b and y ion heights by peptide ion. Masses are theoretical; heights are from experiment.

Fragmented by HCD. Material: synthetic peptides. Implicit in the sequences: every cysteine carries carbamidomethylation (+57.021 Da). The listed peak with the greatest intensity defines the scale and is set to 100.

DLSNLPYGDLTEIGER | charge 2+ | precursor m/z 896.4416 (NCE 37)
175.119	14	y1
229.118	30	b2
304.162	1	y2
316.150	8	b3
361.183	10	y3
430.193	8	b4
474.267	15	y4
543.277	11	b5
603.310	5	y5
625.307	3	y11++
704.357	7	y6
817.441	32	y7
932.468	5	y8
989.490	20	y9
1152.553	15	y10
1249.606	100	y11
1362.690	4	y12
1476.733	1	y13

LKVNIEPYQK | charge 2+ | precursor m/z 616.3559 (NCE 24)
147.113	8	y1
242.186	51	b2
275.171	4	y2
341.255	17	b3
455.298	4	b4
535.287	32	y4
559.814	26	y9++
568.382	13	b5
664.330	24	y5
697.424	16	b6
777.414	11	y6
794.477	1	b7
891.457	45	y7
957.540	8	b8
990.525	100	y8
1085.599	10	b9

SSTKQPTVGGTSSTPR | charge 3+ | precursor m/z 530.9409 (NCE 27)
175.071	16	b2
272.172	7	y2
274.145	2	y5++
315.166	3	b6++
324.669	6	y6++
365.690	25	b7++
373.219	5	y3
381.691	1	y8++
404.214	4	b4
415.224	5	b8++
431.225	6	y9++
443.735	5	b9++
460.251	30	y4
472.246	3	b10++
522.770	4	b11++
530.275	11	y11++
532.273	18	b5
547.283	48	y5
566.286	1	b12++
594.304	2	y12++
629.325	2	b6
648.331	16	y6
658.352	4	y13++
705.353	32	y7
708.876	15	y14++
730.373	29	b7
752.392	4	y15++
762.374	100	y8
829.441	17	b8
861.442	23	y9
886.463	5	b9
943.484	5	b10
962.490	1	y10
1059.543	4	y11